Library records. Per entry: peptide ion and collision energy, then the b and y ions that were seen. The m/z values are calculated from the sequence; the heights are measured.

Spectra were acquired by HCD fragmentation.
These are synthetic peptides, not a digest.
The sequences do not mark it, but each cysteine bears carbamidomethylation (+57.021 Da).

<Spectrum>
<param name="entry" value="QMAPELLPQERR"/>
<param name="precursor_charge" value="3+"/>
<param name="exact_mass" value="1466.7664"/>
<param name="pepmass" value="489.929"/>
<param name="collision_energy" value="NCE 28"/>
<peak_mz>880.460 685.374 670.361 647.335 604.841 588.321 569.322 520.796 460.263 456.275 399.733 343.191 331.220 331.143 260.106 175.119 166.114</peak_mz>
<y>1 5 12 2 62 2 100 18 1 19 7 8 4 5 5 7 5</y>
<annotation>"b8" "y5" "y11++" "b11++" "y10++" "y4" "y9++" "y8++" "y3" "y7++" "y6++" "y5++" "y2" "b3" "b2" "y1" "y2++"</annotation>
</Spectrum>

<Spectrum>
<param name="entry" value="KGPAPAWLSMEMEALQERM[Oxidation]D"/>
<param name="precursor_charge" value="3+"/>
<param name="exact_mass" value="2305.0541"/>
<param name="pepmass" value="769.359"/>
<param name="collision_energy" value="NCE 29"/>
<peak_mz>1299.622 1267.529 1168.582 1138.487 1039.539 1013.498 1007.446 935.447 908.499 878.404 821.467 807.367 806.897 750.355 714.836 708.383 694.282 650.315 584.795 569.747 566.224 522.303 520.273 504.227 454.753 439.705 437.181 411.237 404.187 354.695 354.214 347.645 281.080 186.124 134.045</peak_mz>
<y>8 8 59 21 29 16 37 3 45 71 47 76 3 22 30 35 100 14 57 7 80 17 4 2 19 4 42 8 10 9 28 8 21 3 7</y>
<annotation>"b12" "y10" "b11" "y9" "b10" "b18++" "y8" "b17++" "b9" "y7" "b8" "y6" "b15++" "b14++" "b13++" "b7" "y5" "b12++" "b11++" "y9++" "y4" "b6" "b10++" "y8++" "b9++" "y7++" "y3" "b8++" "y6++" "b7++" "b4" "y5++" "y2" "b2" "y1"</annotation>
</Spectrum>

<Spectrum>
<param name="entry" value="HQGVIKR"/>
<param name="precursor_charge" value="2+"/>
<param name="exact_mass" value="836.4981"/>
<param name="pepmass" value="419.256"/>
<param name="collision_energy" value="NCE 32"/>
<peak_mz>700.446 572.388 535.299 515.366 422.215 416.298 350.727 303.214 266.125 175.119</peak_mz>
<y>92 100 3 3 3 6 2 7 32 42</y>
<annotation>"y6" "y5" "b5" "y4" "b4" "y3" "y6++" "y2" "b2" "y1"</annotation>
</Spectrum>

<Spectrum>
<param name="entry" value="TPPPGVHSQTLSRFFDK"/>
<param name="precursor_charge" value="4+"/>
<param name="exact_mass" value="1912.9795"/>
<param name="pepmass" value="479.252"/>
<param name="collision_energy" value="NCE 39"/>
<peak_mz>1365.691 1228.632 1141.600 1013.541 912.494 858.447 809.920 799.410 761.394 753.397 732.883 712.378 683.349 679.862 614.820 572.634 571.304 556.277 540.283 507.932 507.274 488.925 456.751 455.902 451.230 450.235 409.208 400.208 296.160 267.141 262.140 199.108 147.113</peak_mz>
<y>4 22 10 20 11 3 26 21 15 3 3 4 23 4 18 14 4 6 38 5 7 2 4 9 2 5 8 1 4 2 23 40 100</y>
<annotation>"y11" "y10" "y9" "y8" "y7" "y15++" "y14++" "y6" "y13++" "b14++" "y12++" "y5" "y11++" "b13++" "y10++" "y15+++" "y9++" "y4" "y14+++" "y13+++" "y8++" "y12+++" "y7++" "y11+++" "b9++" "b5" "y3" "y6++" "b3" "y6+++" "y2" "b2" "y1"</annotation>
</Spectrum>

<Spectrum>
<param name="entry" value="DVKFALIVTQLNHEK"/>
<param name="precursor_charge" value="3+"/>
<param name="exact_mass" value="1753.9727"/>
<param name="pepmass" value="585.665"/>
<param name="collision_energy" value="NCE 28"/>
<peak_mz>1115.646 1081.600 987.587 968.516 886.540 869.448 804.941 787.471 770.946 768.400 740.420 706.898 674.387 640.341 633.364 597.846 561.303 558.327 541.304 527.257 494.297 490.266 484.762 443.773 435.227 413.214 394.239 384.704 343.198 337.697 320.674 276.155 264.132 215.103 147.113</peak_mz>
<y>3 6 2 38 18 100 4 82 56 39 5 64 85 48 20 10 17 2 15 32 14 8 37 13 60 14 12 9 5 3 5 11 1 14 11</y>
<annotation>"b10" "y9" "b9" "y8" "b8" "y7" "b14++" "b7" "y13++" "y6" "b13++" "y12++" "b6" "y5" "y11++" "y10++" "b5" "b10++" "y9++" "y4" "b9++" "b4" "y8++" "b8++" "y7++" "y3" "b7++" "y6++" "b3" "b6++" "y5++" "y2" "y4++" "b2" "y1"</annotation>
</Spectrum>